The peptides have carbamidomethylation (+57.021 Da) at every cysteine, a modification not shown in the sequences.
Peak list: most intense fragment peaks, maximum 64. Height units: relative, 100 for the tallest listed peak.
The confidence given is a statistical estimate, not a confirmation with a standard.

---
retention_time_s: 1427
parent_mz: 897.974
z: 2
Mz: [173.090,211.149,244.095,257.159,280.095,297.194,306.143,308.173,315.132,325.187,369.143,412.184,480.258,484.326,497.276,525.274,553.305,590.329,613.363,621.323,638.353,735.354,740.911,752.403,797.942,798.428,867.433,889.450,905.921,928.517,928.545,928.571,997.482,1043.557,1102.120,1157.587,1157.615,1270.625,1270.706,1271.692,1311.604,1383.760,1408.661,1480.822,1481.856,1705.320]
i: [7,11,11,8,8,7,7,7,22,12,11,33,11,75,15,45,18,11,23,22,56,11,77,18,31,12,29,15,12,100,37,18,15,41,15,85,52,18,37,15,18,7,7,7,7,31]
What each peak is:
- 173.090: a2
- 244.095: internal EN
- 257.159: y2-NH3
- 315.132: b3
- 325.187: internal NPL
- 412.184: b4
- 484.326: y4
- 497.276: a5
- 525.274: b5
- 613.363: y5
- 621.323: b6-NH3
- 638.353: b6
- 735.354: b7-NH3
- 740.911: y13(2+)
- 752.403: b7
- 797.942: y14(2+)
- 867.433: b8
- 889.450: p-NH3(2+)
- 928.517: y8
- 1043.557: y9
- 1157.587: y10
- 1311.604: b12
- 1383.760: y12
- 1408.661: b13
- 1480.822: y13
Call: AENPLINDPFAEPLVR
Match confidence: 99%
Could also be: n/a
Mods: none
Molecular formula: C81H127N21O25
Explained intensity: 68%
Bond coverage: 10 of 15
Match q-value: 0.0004
Neutral mass: 1793.933 Da
Order not fixed by the main ion series: A1-E2, P9-A11, L14-R16

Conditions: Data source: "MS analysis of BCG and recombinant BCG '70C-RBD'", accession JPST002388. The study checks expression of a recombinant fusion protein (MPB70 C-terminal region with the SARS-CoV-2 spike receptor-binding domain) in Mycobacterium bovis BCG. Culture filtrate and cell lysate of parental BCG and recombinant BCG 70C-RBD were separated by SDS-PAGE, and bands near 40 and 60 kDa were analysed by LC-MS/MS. Recorded for this sample: organism: Mycobacterium bovis BCG; medium: Sauton medium; extract: SDS-PAGE gel band, in-gel trypsin digest. Proteins were proteolysed with trypsin. The peptides were measured on TripleTOF 5600.